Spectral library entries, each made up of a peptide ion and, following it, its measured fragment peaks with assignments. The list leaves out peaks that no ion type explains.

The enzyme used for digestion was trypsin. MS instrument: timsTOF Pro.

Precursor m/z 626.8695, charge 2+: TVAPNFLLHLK
mz:359.170 int:0.18 = PNF internal
mz:364.232 int:0.06 = LLH internal
mz:375.200 int:0.05 = NFL internal
mz:397.253 int:0.50 = y3
mz:472.252 int:0.32 = PNFL internal
mz:488.285 int:0.08 = NFLL internal
mz:491.292 int:0.16 = y8^2
mz:491.791 int:0.17 = y8^2 isotope
mz:510.331 int:0.14 = y4
mz:526.806 int:0.05 = y9^2
mz:585.335 int:0.05 = PNFLL internal
mz:623.428 int:0.07 = y5
mz:630.314 int:0.05 = b6
mz:722.392 int:0.23 = PNFLLH internal
mz:770.485 int:0.33 = y6
mz:884.529 int:0.67 = y7
mz:981.577 int:1.00 = y8
mz:1052.621 int:0.28 = y9
Probability: 99%

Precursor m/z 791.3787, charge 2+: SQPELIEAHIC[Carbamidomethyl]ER
mz:340.182 int:0.15 = PEL internal
mz:442.194 int:0.05 = b4
mz:514.254 int:0.04 = y8^2
mz:555.273 int:0.09 = b5
mz:577.268 int:0.10 = y4
mz:582.311 int:0.07 = PELIE internal
mz:653.344 int:0.04 = PELIEA internal
mz:668.354 int:0.08 = b6
mz:683.837 int:1.00 = y11^2
mz:714.331 int:0.05 = y5
mz:785.361 int:0.17 = y6
mz:914.400 int:0.20 = y7
mz:1027.488 int:0.17 = y8
mz:1140.573 int:0.06 = y9
mz:1366.681 int:0.09 = y11
Probability: 99%